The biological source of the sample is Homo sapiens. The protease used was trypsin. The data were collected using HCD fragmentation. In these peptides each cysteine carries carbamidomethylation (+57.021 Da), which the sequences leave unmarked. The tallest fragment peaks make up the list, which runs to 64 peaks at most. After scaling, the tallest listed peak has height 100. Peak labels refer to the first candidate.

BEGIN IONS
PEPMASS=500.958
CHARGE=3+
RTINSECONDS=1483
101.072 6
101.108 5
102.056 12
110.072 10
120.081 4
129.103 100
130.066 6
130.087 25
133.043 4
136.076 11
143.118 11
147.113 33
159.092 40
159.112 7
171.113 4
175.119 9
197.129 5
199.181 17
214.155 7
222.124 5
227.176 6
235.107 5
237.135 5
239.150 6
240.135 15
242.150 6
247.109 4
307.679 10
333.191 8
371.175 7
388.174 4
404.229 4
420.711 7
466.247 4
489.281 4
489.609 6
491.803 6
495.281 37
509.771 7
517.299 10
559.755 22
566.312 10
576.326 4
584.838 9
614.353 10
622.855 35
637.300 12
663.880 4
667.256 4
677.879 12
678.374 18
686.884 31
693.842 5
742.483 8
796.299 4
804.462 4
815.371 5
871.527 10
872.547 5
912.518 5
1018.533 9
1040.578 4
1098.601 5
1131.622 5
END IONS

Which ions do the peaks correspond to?
129.103 [y1-H2O], 159.092 [imm. W], 495.281 [precursor-NH3(3+)], 622.855 [y10(2+)], 147.113 [y1], 686.884 [y11(2+)], 130.087 [y1-NH3], 678.374 [y11-NH3(2+)], 199.181 [internal LI-CO], 240.135 [b2-NH3], 677.879 [b11(2+)], 102.056 [imm. E], 566.312 [y9(2+)], 584.838 [b10(2+)], 1018.533 [y8], 333.191 [y2], 509.771 [y8(2+)], 214.155 [internal QL-CO], 242.150 [internal QL], 239.150 [b2-H2O], 227.176 [internal LI], 101.072 [imm. Q], 101.108 [a1], 1131.622 [y9], 576.326 [b10-NH3(2+)], 404.229 [y3]

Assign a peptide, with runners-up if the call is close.
KQLITVREEAWK
Confidence in the match: very high
Not ruled out: -